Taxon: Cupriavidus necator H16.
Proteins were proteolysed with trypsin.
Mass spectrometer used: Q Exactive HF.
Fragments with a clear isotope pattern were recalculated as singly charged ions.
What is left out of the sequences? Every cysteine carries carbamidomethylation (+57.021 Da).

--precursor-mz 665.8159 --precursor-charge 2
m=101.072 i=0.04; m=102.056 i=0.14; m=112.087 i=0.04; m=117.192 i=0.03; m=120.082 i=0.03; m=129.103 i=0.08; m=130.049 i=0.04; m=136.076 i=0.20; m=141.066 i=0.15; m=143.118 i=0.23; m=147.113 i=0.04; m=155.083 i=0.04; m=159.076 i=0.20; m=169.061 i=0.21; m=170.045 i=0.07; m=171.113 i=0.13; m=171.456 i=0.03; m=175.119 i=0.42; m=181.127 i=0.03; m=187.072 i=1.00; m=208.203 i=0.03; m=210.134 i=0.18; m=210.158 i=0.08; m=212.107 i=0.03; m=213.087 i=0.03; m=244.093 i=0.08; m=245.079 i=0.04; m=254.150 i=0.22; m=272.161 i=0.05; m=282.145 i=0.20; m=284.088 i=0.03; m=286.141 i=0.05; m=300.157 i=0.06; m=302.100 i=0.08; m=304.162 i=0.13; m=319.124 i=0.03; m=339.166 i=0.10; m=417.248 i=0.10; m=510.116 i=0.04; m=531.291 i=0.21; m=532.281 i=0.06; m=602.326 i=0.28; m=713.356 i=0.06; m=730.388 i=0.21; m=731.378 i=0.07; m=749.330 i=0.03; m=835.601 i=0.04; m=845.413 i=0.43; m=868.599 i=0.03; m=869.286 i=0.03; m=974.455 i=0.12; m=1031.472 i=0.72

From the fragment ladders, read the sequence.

Neutral precursor mass: 1329.617 Da, from m/z 665.8159 at charge 2+.

y series read C-terminus first; origin at water plus a proton (19.018):
y1 175.119: +156.101 = R
y2 304.162: +129.043 = E
y3 417.248: +113.086 = L/I
y4 531.291: +114.043 = N
y5 602.326: +71.035 = A
y6 730.388: +128.062 = Q
y7 845.413: +115.025 = D
y8 974.455: +129.042 = E
y9 1031.472: +57.017 = G
Delta mass, final y ion to intact peptide (MH+): 299.15 = possibly L/I + W (order not shown)

b ladder as read from the N-terminus, with a proton (1.007) as the base:
b 187.072: +186.065 = possibly W, or A + D, or E + G (order not shown)
b 300.157: +113.085 = L/I

Together the steps give <gap 186.065>LGEDQANLER, with each open stretch written as its mass. I and L are not distinguished.

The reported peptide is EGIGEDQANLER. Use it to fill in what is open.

EG weighs 186.064, for the gap of 186.065.
The whole peptide comes to 1329.616 Da, against 1329.617 measured.

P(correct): 99%
Fragment assignments: 101.072 [imm Q], 102.056 [a1], 112.087 [imm R-NH3], 143.118 [internal-GI-CO], 159.076 [a2], 169.061 [b2-H2O], 171.113 [internal-GI], 175.119 [y1], 187.072 [b2], 244.093 [internal-DQ], 245.079 [internal-ED], 272.161 [a3], 282.145 [b3-H2O], 284.088 [internal-GED-H2O], 300.157 [b3], 302.100 [internal-GED], 304.162 [y2], 339.166 [b4-H2O], 417.248 [y3], 531.291 [y4], 602.326 [y5], 713.356 [y6-NH3], 730.388 [y6], 845.413 [y7], 974.455 [y8], 1031.472 [y9]